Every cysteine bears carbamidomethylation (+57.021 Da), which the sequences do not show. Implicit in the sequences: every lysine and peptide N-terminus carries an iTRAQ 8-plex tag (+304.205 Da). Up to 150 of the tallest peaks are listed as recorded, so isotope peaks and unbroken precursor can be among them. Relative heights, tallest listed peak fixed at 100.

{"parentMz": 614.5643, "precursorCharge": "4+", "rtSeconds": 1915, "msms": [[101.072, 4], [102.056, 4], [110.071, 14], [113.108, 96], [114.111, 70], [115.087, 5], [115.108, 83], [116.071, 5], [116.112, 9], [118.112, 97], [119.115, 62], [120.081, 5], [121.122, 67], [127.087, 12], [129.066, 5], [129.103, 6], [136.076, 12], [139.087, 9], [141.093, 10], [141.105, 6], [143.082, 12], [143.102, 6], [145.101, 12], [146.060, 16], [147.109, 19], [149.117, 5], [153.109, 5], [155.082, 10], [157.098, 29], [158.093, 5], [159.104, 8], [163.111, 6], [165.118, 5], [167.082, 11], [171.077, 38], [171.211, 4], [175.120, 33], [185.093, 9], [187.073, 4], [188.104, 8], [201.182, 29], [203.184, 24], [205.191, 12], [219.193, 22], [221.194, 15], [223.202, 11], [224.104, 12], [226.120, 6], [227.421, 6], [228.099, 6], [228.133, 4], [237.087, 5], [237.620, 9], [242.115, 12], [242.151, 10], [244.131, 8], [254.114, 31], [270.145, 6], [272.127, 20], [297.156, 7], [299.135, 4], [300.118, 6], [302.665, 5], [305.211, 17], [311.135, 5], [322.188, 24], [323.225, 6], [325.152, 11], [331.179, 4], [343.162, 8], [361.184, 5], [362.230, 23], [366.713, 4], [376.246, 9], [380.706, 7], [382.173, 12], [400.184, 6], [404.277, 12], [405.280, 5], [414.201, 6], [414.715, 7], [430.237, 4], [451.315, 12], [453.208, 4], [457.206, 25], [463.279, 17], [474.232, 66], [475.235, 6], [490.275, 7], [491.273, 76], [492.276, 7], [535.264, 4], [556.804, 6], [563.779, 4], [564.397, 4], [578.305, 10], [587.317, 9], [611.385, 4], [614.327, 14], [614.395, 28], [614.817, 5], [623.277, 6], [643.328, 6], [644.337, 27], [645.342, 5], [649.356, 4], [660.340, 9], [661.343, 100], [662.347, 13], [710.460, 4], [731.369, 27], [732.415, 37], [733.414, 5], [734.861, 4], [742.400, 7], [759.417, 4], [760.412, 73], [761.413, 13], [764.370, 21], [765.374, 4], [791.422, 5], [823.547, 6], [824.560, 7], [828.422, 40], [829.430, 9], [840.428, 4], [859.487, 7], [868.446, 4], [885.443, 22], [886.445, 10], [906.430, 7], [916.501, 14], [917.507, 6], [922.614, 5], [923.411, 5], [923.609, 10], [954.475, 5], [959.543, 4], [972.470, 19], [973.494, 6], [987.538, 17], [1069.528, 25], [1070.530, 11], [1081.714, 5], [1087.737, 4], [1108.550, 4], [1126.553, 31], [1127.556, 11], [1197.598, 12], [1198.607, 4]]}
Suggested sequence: GEP(+15.99)GVVGAP(+15.99)GTAGPSGPSGLP(+15.99)GER
Posterior probability: 75%
Marked peaks: 101.072 int. GA-CO, 102.056 imm. E, 113.108 reporter ion, 114.111 reporter ion, 115.108 reporter ion, 116.112 reporter ion, 118.112 reporter ion, 119.115 reporter ion, 121.122 reporter ion, 127.087 int. GP-CO, 129.066 int. GA, 129.103 int. GV-CO, 143.082 int. P(+15.99)G-CO, 155.082 int. GP, 157.098 int. GV, 158.093 y1-NH3, 171.077 int. P(+15.99)G, 175.120 y1, 185.093 int. AP(+15.99), 187.073 int. GE, 226.120 int. AGP, 228.133 int. VGA, 237.620 y4++, 242.115 int. GAP(+15.99), 254.114 int. P(+15.99)GT-H2O, 270.145 int. P(+15.99)GV, 272.127 int. P(+15.99)GT, 299.135 int. GAP(+15.99)G, 300.118 int. EP(+15.99)G, 305.211 intact tag, 343.162 int. AP(+15.99)GT, 361.184 y3, 362.230 b1, 400.184 int. P(+15.99)GTAG, 414.715 y8++, 457.206 y4-NH3, 463.279 a2, 474.232 y4, 475.235 y4 M+1, 491.273 b2, 492.276 b2 M+1, 535.264 y11++, 563.779 y12++, 587.317 y5, 643.328 b4-H2O, 644.337 y6, 645.342 y6 M+1, 661.343 b4, 662.347 b4 M+1, 731.369 y7, 732.415 a5, 733.414 a5 M+1, 734.861 y16++, 742.400 b5-H2O, 760.412 b5, 761.413 b5 M+1, 828.422 y8, 829.430 y8 M+1, 859.487 b6, 885.443 y9, 886.445 y9 M+1, 916.501 b7, 917.507 b7 M+1, 954.475 y10-H2O, 959.543 a8, 972.470 y10, 987.538 b8, 1069.528 y11, 1070.530 y11 M+1, 1108.550 y12-H2O, 1126.553 y12, 1127.556 y12 M+1, 1197.598 y13, 1198.607 y13 M+1

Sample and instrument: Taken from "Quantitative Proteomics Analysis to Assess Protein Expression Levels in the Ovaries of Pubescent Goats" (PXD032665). The material is from Capra hircus. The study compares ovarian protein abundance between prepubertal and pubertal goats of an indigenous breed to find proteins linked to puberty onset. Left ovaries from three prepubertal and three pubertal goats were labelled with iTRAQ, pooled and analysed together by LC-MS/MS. Conditions of this sample: strain: Anhui white goat; material: ovary; itraq mix: prepubertal and pubertal ovaries. Proteolytic enzyme: trypsin. Recorded on Q Exactive HF.